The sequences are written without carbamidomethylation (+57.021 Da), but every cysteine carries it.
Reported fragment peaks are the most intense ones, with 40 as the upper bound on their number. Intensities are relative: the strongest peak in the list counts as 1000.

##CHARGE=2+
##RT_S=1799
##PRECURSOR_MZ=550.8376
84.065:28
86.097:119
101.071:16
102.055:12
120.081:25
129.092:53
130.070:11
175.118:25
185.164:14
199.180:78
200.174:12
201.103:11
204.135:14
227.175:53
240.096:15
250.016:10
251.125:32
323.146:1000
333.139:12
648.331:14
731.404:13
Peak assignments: 86.097 [imm L/I], 199.180 [a2], 204.135 [y2], 227.175 [b2], 648.331 [y7]
Likeliest peptide: ILIIGNSSVGK [weak]; LLIIGNSSVGK [very weak]; LLLIGNSSVGK [very weak]
I/L variants: identical fragment masses.
Precursor neutral mass: 1099.661 Da

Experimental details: Organism(s): Mus musculus. The proteins were cleaved with trypsin. Acquisition was done on Q Exactive HF.